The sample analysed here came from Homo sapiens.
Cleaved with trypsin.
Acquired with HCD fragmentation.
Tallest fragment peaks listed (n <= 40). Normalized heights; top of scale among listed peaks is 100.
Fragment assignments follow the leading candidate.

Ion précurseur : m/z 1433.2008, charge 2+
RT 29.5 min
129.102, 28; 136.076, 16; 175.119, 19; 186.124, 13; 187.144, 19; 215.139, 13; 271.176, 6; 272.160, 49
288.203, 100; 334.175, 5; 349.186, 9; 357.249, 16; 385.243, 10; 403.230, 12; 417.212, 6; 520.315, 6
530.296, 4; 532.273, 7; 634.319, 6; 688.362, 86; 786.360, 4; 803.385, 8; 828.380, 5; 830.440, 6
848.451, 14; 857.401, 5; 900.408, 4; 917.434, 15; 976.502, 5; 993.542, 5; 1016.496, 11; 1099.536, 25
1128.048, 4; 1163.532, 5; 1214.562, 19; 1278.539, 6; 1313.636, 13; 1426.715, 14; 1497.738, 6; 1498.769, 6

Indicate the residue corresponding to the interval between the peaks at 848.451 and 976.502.
That is a gap of 128.051, so it matches glutamine (Q) (residue mass 128.059).

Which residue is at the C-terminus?
It is arginine (R).

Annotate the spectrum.
y1 +R: 175.119
y2 +L: 288.203
y3 +D: 403.230
y4 +E: 532.273
y6 +GV: 688.362
y7 +D: 803.385
y8 +N: 917.434
y9 +V: 1016.496
y10 +M[Oxidation]: 1163.532
b2 +TL: 215.139
b3 +G: 272.160
b4 +L: 385.243
b8: 848.451
b9 +Q: 976.502
y2-NH3: 271.176
y7-NH3: 786.360
y8-NH3: 900.408
y10-CH4SO: 1099.536
y11-CH4SO: 1214.562
y12-CH4SO: 1313.636
y13-CH4SO: 1426.715
b5-H2O: 530.296
b8-H2O: 830.440
a2: 187.144
a4: 357.249
int GK: 186.124
int GLY: 334.175
int YGK: 349.186
imm(Y): 136.076

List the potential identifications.
TLGLYGKDQQEAALVDM[Oxidation]VNDGVEDLR [99%]

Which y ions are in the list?
y1, y2, y3, y4, y6, y7, y8, y9 and y10.